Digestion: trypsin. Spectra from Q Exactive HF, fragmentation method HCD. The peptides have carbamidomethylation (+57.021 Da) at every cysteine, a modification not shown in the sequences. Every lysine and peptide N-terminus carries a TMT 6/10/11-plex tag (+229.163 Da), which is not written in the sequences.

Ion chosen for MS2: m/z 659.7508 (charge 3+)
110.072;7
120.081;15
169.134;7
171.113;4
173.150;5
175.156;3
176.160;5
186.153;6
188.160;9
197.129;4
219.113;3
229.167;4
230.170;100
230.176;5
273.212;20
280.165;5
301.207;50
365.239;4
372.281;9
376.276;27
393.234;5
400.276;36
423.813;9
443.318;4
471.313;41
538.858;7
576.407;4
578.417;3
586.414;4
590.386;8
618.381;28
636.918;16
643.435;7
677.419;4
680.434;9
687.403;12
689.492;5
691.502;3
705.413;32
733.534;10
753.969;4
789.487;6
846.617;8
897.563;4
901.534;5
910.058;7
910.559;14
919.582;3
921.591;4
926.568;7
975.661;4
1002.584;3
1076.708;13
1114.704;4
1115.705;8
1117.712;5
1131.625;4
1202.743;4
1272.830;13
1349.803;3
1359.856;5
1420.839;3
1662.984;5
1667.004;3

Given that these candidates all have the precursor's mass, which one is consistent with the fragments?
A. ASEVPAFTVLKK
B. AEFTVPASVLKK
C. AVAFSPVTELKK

Chosen: C (AVAFSPVTELKK). A count of matched b and y ions gives 6 for A, 6 for B and 21 for C.

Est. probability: 0.99
Fragment annotation:
m/z 376.276: y_1
m/z 733.534: y_2
m/z 846.617: y_3
m/z 423.813: y_3++
m/z 975.661: y_4
m/z 1076.708: y_5
m/z 538.858: y_5++
m/z 1272.830: y_7
m/z 636.918: y_7++
m/z 1359.856: y_8
m/z 680.434: y_8++
m/z 753.969: y_9++
m/z 789.487: y_10++
m/z 301.207: b_1
m/z 400.276: b_2
m/z 471.313: b_3
m/z 618.381: b_4
m/z 705.413: b_5
m/z 901.534: b_7
m/z 1002.584: b_8
m/z 1131.625: b_9
m/z 687.403: b_5-H2O
m/z 273.212: a_1
m/z 372.281: a_2
m/z 443.318: a_3
m/z 590.386: a_4
m/z 677.419: a_5
m/z 169.134: internal PV-CO
m/z 171.113: internal VA
m/z 197.129: internal PV
m/z 219.113: internal AF
m/z 897.563: internal PVTELK
m/z 120.081: Imm-F
m/z 230.170: tag ion